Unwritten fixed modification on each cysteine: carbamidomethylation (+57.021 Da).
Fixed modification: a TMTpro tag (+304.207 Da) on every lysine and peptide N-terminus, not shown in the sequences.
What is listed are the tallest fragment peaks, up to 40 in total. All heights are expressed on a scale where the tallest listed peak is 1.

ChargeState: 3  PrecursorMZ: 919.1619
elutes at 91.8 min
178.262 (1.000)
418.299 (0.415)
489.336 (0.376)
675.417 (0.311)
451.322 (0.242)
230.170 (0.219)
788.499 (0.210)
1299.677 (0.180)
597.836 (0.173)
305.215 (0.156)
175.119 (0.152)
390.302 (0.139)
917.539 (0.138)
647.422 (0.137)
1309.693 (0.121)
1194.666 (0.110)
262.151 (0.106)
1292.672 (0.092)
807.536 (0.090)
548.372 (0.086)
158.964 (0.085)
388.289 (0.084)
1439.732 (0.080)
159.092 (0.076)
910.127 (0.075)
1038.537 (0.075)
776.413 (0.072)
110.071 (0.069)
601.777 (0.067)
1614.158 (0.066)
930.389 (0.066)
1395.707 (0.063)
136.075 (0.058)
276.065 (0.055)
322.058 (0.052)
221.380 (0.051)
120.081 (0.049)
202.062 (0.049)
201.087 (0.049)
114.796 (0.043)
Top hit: LAWLEASEIEDEEEKISR (confidence 0.99)
Modifications: only the fixed ones
Calculated mass: 2754.4573 Da
Precursor mass error: +2.4 ppm
Backbone bonds with an ion: 11 of 17
Neutral mass: 2754.464 Da
Order not fixed by the main ion series: A6-E8, I9-E10, K15-I16
Annotated peaks: 159.092 is imm. W, 175.119 is y1, 201.087 is int. EA, 262.151 is y2, 305.215 is intact tag, 390.302 is a1, 418.299 is b1, 489.336 is b2, 597.836 is y7++, 647.422 is a3, 675.417 is b3, 776.413 is y10++, 788.499 is b4, 807.536 is y4, 917.539 is b5, 1194.666 is y7, 1292.672 is y8-NH3, 1309.693 is y8

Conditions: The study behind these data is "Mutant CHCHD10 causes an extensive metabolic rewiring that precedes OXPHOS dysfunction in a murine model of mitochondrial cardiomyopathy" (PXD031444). Source organism: Mus musculus. Sample conditions: material: heart. Cleavage enzyme: trypsin. Run on Orbitrap Fusion Lumos, fragmented with HCD.